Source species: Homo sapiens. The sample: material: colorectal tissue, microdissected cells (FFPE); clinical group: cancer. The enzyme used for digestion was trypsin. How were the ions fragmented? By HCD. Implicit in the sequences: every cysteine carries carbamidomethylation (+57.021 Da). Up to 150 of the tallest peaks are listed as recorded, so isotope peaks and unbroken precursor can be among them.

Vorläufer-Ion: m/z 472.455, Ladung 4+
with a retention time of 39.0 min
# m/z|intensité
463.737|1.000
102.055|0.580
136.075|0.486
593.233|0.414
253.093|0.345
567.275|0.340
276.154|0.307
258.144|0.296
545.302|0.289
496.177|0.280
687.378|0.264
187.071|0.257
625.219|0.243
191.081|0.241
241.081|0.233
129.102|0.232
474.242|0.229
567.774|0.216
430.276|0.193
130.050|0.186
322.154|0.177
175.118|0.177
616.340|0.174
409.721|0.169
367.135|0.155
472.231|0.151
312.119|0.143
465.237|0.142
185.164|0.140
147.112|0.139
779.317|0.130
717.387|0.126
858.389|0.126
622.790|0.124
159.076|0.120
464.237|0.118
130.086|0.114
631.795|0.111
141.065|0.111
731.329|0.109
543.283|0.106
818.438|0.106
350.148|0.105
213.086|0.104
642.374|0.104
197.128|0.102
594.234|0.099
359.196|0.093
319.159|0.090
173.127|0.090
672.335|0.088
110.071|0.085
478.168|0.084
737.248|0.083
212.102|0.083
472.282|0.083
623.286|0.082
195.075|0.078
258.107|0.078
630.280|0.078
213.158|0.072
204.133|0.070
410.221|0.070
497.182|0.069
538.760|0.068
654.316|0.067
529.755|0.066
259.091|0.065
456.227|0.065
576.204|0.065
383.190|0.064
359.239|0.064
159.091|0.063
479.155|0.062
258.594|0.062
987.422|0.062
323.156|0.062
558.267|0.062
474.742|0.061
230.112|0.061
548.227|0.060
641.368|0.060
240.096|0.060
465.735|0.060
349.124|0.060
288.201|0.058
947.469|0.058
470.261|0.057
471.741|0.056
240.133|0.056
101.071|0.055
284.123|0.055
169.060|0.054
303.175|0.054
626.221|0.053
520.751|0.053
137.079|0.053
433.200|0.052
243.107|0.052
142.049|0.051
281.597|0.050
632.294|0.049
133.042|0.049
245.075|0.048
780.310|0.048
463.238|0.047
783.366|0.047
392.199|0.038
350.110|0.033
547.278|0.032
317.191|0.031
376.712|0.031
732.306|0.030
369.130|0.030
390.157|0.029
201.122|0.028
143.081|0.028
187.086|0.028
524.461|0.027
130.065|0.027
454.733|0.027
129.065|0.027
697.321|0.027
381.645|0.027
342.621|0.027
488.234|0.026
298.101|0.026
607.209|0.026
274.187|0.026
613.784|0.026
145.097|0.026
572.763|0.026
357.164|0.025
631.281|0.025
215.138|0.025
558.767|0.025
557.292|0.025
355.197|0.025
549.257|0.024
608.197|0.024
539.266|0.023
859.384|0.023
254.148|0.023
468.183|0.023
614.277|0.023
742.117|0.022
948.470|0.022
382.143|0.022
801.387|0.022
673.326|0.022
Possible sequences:
1. DHNEEEGEETGLRDEK, probability 99%
Mods: none; Cleavages seen: 12 of 15; Precursor neutral mass: 1885.791 Da; Stretches of unproven order: D1-H2, G11-L12, R13-D14
Peak assignments:
* 147.112 = y1
* 276.154 = y2
* 547.278 = y4
* 717.387 = y6
* 359.196 = y6(2+)
* 818.438 = y7
* 409.721 = y7(2+)
* 947.469 = y8
* 474.242 = y8(2+)
* 538.760 = y9(2+)
* 567.275 = y10(2+)
* 631.795 = y11(2+)
* 253.093 = b2
* 367.135 = b3
* 496.177 = b4
* 625.219 = b5
* 129.102 = y1-18
* 130.086 = y1-17
* 258.144 = y2-18
* 187.086 = y3-18(2+)
* 465.237 = y8-18(2+)
* 529.755 = y9-18(2+)
* 558.267 = y10-18(2+)
* 622.790 = y11-18(2+)
* 349.124 = b3-18
* 350.110 = b3-17
* 478.168 = b4-18
* 479.155 = b4-17
* 607.209 = b5-18
* 608.197 = b5-17
* 468.183 = a4
* 102.055 = Imm-E
* 110.071 = Imm-H
* 410.221 = y7(2+) 13C
* 465.735 = y8-18(2+) 13C
* 474.742 = y8(2+) 13C
* 497.182 = b4 13C
* 539.266 = y9(2+) 13C
* 558.767 = y10-18(2+) 13C
* 567.774 = y10(2+) 13C
* 623.286 = y11-18(2+) 13C
* 626.221 = b5 13C
* 632.294 = y11(2+) 13C
* 948.470 = y8 13C